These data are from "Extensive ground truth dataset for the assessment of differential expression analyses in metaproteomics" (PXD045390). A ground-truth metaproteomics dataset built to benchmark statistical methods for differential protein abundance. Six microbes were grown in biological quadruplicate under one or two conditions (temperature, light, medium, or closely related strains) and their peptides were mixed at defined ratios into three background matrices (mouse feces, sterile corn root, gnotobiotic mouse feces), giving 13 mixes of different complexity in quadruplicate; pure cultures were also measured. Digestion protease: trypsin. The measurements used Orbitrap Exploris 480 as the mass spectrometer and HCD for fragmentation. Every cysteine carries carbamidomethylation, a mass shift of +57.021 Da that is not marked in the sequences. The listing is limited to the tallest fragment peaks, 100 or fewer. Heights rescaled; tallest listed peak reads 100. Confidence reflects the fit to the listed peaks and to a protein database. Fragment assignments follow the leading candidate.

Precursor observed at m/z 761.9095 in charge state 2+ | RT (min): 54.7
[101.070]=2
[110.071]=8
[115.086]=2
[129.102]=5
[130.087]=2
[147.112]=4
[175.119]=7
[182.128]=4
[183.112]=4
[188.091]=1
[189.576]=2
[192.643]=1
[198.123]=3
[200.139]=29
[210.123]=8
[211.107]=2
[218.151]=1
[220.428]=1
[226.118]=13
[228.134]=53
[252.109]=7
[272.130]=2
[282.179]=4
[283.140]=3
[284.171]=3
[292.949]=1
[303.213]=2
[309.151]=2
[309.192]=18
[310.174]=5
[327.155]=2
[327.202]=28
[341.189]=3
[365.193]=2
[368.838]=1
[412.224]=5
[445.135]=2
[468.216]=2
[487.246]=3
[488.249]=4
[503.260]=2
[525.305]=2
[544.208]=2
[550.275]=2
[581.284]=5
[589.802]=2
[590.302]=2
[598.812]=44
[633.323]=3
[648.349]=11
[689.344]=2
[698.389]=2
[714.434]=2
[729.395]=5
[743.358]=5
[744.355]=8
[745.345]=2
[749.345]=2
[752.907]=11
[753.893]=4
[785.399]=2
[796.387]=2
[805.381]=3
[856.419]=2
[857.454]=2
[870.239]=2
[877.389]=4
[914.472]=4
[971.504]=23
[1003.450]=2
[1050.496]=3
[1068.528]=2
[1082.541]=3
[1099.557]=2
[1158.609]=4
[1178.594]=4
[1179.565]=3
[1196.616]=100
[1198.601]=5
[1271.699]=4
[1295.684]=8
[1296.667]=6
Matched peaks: [(147.112, "y1"), (284.171, "y2"), (341.189, "y3"), (412.224, "y4"), (525.305, "y5"), (729.395, "y7"), (857.454, "y8"), (914.472, "y9"), (971.504, "y10"), (1099.557, "y11"), (550.275, "y11++"), (1196.616, "y12"), (598.812, "y12++"), (1295.684, "y13"), (648.349, "y13++"), (228.134, "b2"), (327.202, "b3"), (129.102, "y1-H2O"), (130.087, "y1-NH3"), (1082.541, "y11-NH3"), (1179.565, "y12-NH3"), (590.302, "y12-NH3++"), (210.123, "b2-H2O"), (211.107, "b2-NH3"), (309.192, "b3-H2O"), (310.174, "b3-NH3"), (101.070, "a1"), (200.139, "a2"), (752.907, "p-H2O++"), (198.123, "internal PQ-CO"), (226.118, "internal PQ"), (283.140, "internal PQG"), (468.216, "internal PQGGQ"), (110.071, "imm H")]
Leading candidate: QVVPQGGQGFIAGHK
Est. probability: 99%
PTMs: none
Calculated monoisotopic mass: 1521.8052 Da
Intensity explained: 75%
Bond coverage: 12 of 14
Residues whose order the peaks leave open: Q1-V2, G9-F10